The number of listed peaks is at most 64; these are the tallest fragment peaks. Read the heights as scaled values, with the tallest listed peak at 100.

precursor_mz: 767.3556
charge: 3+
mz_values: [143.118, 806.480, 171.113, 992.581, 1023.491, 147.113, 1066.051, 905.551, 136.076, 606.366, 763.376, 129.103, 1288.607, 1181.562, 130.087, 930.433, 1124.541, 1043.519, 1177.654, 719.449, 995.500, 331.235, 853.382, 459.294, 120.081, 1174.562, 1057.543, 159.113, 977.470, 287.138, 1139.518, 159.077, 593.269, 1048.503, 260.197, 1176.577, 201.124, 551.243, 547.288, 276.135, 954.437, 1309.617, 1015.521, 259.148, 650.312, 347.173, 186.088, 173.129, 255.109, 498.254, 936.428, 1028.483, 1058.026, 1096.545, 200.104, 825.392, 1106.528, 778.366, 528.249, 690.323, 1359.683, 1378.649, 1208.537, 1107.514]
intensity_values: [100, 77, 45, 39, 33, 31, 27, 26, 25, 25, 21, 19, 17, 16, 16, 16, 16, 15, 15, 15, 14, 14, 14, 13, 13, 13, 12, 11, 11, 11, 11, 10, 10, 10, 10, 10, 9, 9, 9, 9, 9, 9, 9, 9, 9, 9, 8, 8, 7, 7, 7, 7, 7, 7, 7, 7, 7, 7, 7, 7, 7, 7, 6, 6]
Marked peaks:
551.24,y5
650.31,y6 +V
778.37,y7 +Q
977.47,y9 +AQ
1048.50,y10 +A
1176.58,y11 +Q
287.14,b2 +[+26.0157]-M[+15.9949]L
528.25,b5-H2O
259.15,a2
136.08,imm Y
Suggested sequence: [+26.0157]-M[+15.9949]LSTAYEQSAQAAQQVSDSSR
Estimated confidence: 40%
Neutral mass: 2299.045 Da

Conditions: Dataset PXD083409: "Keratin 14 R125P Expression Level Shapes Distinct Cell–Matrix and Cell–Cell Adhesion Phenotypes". The sample was sourced from Homo sapiens. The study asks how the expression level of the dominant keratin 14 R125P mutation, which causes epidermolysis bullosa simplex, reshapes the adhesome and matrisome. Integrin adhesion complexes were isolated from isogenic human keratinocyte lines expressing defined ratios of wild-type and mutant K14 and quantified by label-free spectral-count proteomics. Sample conditions: material: integrin adhesion complexes from keratinocytes; time: 72 h culture; extract: DTBP-crosslinked integrin adhesion complex isolation, in-gel trypsin digestion. Cleavage enzyme: trypsin. The mass spectrometer used for acquisition was Q Exactive HF.